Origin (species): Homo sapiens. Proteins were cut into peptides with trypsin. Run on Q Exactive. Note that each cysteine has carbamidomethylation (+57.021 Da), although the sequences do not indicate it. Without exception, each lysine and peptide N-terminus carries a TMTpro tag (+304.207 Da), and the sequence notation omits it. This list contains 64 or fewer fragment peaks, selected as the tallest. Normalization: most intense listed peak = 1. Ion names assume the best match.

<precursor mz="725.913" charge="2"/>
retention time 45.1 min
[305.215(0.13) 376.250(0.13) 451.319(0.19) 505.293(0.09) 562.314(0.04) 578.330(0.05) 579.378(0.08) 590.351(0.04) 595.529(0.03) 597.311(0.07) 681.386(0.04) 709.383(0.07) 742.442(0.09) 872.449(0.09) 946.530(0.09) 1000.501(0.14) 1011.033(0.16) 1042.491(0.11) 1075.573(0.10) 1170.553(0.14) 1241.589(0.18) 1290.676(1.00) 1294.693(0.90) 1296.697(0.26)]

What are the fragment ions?
mz,ion
451.319,y1+ +K
579.378,y2+ +Q
742.442,y3+ +Y
946.530,y5+ +GF
1075.573,y6+ +E
376.250,b1+ +A
505.293,b2+ +E
562.314,b3+ +G
709.383,b4+ +F
872.449,b5+ +Y
1000.501,b6+ +Q
681.386,a4+
305.215,intact tag

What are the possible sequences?
AEGFYQK
Assignment confidence: very strong

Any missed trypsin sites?
No, none.